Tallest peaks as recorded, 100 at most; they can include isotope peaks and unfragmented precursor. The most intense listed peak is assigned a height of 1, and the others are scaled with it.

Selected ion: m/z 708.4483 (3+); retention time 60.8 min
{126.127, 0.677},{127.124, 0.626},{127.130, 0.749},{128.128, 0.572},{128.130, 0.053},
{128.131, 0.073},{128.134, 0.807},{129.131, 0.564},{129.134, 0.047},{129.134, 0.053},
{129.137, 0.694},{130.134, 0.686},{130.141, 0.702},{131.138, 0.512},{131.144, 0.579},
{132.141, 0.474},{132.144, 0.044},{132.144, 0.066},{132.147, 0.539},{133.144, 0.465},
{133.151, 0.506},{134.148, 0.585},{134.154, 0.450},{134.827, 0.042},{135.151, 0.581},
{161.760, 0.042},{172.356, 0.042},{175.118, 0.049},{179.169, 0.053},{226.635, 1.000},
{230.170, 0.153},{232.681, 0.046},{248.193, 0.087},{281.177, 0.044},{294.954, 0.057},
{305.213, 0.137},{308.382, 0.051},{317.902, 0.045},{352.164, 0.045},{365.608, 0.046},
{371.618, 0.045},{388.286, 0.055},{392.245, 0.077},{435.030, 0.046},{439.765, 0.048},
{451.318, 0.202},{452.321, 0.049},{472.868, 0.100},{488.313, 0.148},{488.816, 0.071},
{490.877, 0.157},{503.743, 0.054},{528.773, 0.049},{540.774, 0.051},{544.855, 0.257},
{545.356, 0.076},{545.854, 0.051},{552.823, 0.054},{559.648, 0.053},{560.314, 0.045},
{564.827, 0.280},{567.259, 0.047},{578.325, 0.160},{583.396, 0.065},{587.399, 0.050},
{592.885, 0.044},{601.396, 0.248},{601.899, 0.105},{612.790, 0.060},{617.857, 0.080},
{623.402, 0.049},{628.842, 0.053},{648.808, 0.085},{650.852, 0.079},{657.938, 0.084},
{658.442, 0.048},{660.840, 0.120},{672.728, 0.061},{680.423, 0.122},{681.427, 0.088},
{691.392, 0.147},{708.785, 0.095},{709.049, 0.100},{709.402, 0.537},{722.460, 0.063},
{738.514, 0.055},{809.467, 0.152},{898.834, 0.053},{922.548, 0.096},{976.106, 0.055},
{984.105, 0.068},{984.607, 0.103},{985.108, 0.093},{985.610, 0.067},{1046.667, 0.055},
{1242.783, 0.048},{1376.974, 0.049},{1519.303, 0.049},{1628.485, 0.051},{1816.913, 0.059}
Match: [TMTpro]-K[TMTpro]HTLIIEGATK[TMTpro] - firm
PTMs: a TMTpro tag on the N-terminus, a TMTpro tag on K1 and a TMTpro tag on K11 | Monoisotopic mass: 2122.3296 Da | Error: -3.1 ppm | Matched intensity: 71% | Bond coverage: 7 of 10 | Measured neutral mass: 2122.323 Da
Matched peaks:
reporter ion 128.134
reporter ion 127.130
reporter ion 130.141
reporter ion 129.137
reporter ion 130.134
reporter ion 126.127
reporter ion 127.124
reporter ion 134.148
reporter ion 135.151
reporter ion 131.144
reporter ion 128.128
reporter ion 129.131
reporter ion 132.147
reporter ion 131.138
reporter ion 133.151
reporter ion 132.141
reporter ion 133.144
reporter ion 134.154
b4++ 544.855
b5++ 601.396
y1+ 451.318
y5+ 809.467
b3++ 488.313
tag ion 305.213
y4+ 680.423
b5++ isotope 601.899
y6+ 922.548
y4+ isotope 681.427
b6++ 657.938
b4++ isotope 545.356
reporter ion 128.131
b3++ isotope 488.816
reporter ion 132.144
b7++ 722.460
reporter ion 128.130
reporter ion 129.134
b4++ 2nd isotope 545.854
y1+ isotope 452.321
y3+ 623.402
b6++ isotope 658.442
reporter ion 129.134
b5-NH3++ 592.885
reporter ion 132.144

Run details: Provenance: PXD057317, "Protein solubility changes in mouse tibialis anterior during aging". In terms of species, the sample is from Mus musculus. Digest: trypsin. The instrument in this experiment was Orbitrap Exploris 480; ions were fragmented by HCD.